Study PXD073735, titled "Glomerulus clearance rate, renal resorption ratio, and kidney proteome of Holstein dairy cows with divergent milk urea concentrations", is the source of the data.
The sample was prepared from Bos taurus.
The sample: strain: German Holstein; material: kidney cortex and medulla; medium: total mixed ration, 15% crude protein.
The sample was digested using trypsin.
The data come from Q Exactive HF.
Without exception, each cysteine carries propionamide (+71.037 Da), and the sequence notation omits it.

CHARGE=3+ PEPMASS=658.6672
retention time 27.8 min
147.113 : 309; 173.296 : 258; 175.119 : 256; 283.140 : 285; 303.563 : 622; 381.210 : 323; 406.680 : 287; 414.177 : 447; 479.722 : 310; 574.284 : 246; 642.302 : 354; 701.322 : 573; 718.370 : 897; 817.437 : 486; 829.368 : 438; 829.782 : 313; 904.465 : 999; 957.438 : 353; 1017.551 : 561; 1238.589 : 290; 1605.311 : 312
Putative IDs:
1. QRDETAQQLSVSQEQVK (90%)
Modified residues: none; Molecular formula: C80H136N26O32; Intensity explained: 58%; Bonds covered: 7 of 16; Source protein: Thyroid hormone receptor interactor 11 (TRIP11, A0A3Q1MQ84); Protein's organism: Bos taurus; Order not fixed by the main ion series: Q1-A6, S12-V16
Ion assignments:
147.113 : 309 [y1+]; 173.296 : 258 [?]; 175.119 : 256 [?]; 283.140 : 285 [?]; 303.563 : 622 [?]; 381.210 : 323 [?]; 406.680 : 287 [b7-NH3++]; 414.177 : 447 [?]; 479.722 : 310 [?]; 574.284 : 246 [?]; 642.302 : 354 [?]; 701.322 : 573 [b6+]; 718.370 : 897 [y6+]; 817.437 : 486 [y7+]; 829.368 : 438 [b7+]; 829.782 : 313 [?]; 904.465 : 999 [y8+]; 957.438 : 353 [b8+]; 1017.551 : 561 [y9+]; 1238.589 : 290 [b11-H2O+]; 1605.311 : 312 [?]